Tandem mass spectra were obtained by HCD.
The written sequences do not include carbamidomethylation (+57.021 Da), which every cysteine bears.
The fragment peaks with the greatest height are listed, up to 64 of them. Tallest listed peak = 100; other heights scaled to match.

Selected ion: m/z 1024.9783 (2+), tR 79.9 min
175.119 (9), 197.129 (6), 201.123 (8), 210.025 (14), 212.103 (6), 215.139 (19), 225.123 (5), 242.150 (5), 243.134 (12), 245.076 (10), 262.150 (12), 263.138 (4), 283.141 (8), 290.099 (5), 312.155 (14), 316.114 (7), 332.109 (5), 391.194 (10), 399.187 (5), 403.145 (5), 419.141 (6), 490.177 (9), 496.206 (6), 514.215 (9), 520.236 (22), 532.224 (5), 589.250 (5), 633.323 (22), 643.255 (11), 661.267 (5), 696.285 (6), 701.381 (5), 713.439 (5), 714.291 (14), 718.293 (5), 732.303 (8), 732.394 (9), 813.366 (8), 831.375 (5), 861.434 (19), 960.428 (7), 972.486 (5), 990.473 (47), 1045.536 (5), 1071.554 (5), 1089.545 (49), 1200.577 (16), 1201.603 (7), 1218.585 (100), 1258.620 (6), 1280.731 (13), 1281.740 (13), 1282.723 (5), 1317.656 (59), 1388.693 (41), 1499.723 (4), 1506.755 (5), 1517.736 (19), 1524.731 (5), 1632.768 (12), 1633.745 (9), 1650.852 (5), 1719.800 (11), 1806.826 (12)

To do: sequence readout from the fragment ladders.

The uncharged mass of the precursor at m/z 1024.9783 (2+) is 2047.942 Da.

The y series is read from the C-terminus and starts from water plus a proton (19.018):
y1 175.119: +156.101 = R
y2 262.150: +87.031 = S
y3 391.194: +129.044 = E
y4 520.236: +129.042 = E
y5 633.323: +113.087 = L/I
y6 732.394: +99.071 = V
y7 861.434: +129.040 = E
y8 990.473: +129.039 = E
y9 1089.545: +99.072 = V
y10 1218.585: +129.040 = E
y11 1317.656: +99.071 = V
y12 1388.693: +71.037 = A
y13 1517.736: +129.043 = E
y14 1632.768: +115.032 = D
y15 1719.800: +87.032 = S
y16 1806.826: +87.026 = S
Going from the last y ion to the whole peptide (MH+): 242.12 = a gap that may be E + L/I, or K + N (this step gives no order)

The b-ion series, read from the N-terminus, with a start of 1.007 (one proton):
b2 243.134: +242.127 = a gap that may be E + L/I, or K + N (this step gives no order)
b? 532.224: +289.090 = a gap that may be C(+57.02) + E (this step gives no order)
b? 661.267: +129.043 = E
b? 732.303: +71.036 = A
b? 831.375: +99.072 = V
b? 960.428: +129.053 = E

What the steps support is <242.127>SSDEAVEVEEVLEESR; they leave the rest open. Read L as L or I.

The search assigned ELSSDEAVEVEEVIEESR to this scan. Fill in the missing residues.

EL weighs 242.127, for the gap of 242.127.
Total: 2047.943 Da calculated, 2047.942 Da from the precursor.

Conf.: secure, 99%
Fragment ions: 1218.59 -> y10, 1317.66 -> y11, 1089.55 -> y9, 990.47 -> y8, 1388.69 -> y12, 633.32 -> y5, 520.24 -> y4, 1517.74 -> y13, 215.14 -> a2, 861.43 -> y7, 1200.58 -> y10-18, 312.16 -> b3-18, 714.29 -> b7-18, 262.15 -> y2, 1632.77 -> y14, 1806.83 -> y16, 243.13 -> b2, 1719.80 -> y15, 643.26 -> b6-18, 245.08 -> DE internal, 391.19 -> y3, 175.12 -> y1, 732.39 -> y6, 514.22 -> b5-18, 732.30 -> b7, 813.37 -> b8-18, 201.12 -> LS internal, 960.43 -> b9, 316.11 -> DEA internal, 419.14 -> SSDE internal, 831.38 -> b8, 403.15 -> SDEA internal, 290.10 -> SSD internal, 532.22 -> b5, 225.12 -> b2-18, 661.27 -> b6, 399.19 -> b4-18, 332.11 -> SDE internal, 1499.72 -> y13-18